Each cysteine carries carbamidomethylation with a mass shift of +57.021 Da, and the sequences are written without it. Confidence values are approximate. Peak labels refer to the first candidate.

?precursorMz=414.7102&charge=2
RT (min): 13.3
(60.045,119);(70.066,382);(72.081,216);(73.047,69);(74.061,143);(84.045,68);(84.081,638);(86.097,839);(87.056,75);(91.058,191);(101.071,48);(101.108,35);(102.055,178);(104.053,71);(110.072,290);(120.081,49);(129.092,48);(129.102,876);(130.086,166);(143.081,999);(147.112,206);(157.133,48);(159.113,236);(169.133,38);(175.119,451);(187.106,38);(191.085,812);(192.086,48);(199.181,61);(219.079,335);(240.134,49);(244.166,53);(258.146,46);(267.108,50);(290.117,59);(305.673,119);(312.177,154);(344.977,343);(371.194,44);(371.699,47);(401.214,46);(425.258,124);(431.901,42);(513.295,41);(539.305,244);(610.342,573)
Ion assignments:
175.119	y1
312.177	y2
425.258	y3
539.305	y4
610.342	y5
305.673	y5^2+
371.194	y6^2+
219.079	b2
290.117	b3
60.045	a1
191.085	a2
86.097	imm L/I
87.056	imm N
104.053	imm M
110.072	imm H
Hits:
1) SMANLHR (99%)
Chemical formula: C33H57N13O10S | Mass error: -1.6 ppm | Backbone bonds with an ion: 6 of 6 | From protein: Signal recognition particle subunit SRP68 (100123460, A0A7M7GC05) | Organism: Nasonia vitripennis | Observed mass: 827.406 Da | Order not shown by the fragments: none

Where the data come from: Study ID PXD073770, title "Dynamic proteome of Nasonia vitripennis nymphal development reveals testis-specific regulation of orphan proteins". The sample was prepared from Nasonia vitripennis. Proteolytic enzyme: trypsin. Spectrometer: Q Exactive HF.